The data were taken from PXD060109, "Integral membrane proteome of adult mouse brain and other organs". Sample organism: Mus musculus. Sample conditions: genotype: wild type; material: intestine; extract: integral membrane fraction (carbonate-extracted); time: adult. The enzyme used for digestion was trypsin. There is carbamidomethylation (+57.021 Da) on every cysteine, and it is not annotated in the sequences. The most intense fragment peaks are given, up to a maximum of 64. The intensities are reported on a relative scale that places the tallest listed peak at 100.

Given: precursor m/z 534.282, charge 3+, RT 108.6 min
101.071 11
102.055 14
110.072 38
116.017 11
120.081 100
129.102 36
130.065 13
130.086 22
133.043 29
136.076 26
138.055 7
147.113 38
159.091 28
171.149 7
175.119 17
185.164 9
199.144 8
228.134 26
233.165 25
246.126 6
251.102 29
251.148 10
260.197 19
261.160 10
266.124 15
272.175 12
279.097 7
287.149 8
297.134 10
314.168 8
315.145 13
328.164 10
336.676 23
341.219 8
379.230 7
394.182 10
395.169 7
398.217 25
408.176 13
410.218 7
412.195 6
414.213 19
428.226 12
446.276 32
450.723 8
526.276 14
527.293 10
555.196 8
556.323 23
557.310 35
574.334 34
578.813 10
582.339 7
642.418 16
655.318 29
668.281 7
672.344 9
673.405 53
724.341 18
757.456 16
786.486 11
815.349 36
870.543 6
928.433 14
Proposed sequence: FIHQECLVQWLK, probability 99%
Mods: only the fixed ones
Calculated mass: 1599.8232 Da
Intensity explained: 72%
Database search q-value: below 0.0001
Source protein: E3 ubiquitin-protein ligase MARCHF6 (Marchf6, Q6ZQ89)
Species: Mus musculus
Neutral mass: 1599.824 Da
Order not shown by the fragments: F1-I2
Matched peaks: {"y1+": 147.113, "y2+": 260.197, "y3+": 446.276, "y4+": 574.334, "y5+": 673.405, "y6+": 786.486, "b2+": 261.160, "b3+": 398.217, "b4+": 526.276, "b5+": 655.318, "b5++": 328.164, "b6+": 815.349, "b6++": 408.176, "b7+": 928.433, "y1-H2O+": 129.102, "y1-NH3+": 130.086, "y4-H2O+": 556.323, "y4-NH3+": 557.310, "a2+": 233.165, "internal VQ": 228.134, "internal IH": 251.148, "internal HQ": 266.124, "internal QW-CO": 287.149, "internal QW": 315.145, "internal LVQ": 341.219, "internal HQE": 395.169, "internal VQW": 414.213, "internal QWL": 428.226, "internal LVQW": 527.293, "internal HQEC": 555.196, "immonium Q": 101.071, "immonium E": 102.055, "immonium H": 110.072, "immonium F": 120.081, "immonium C(cam)": 133.043, "immonium W": 159.091}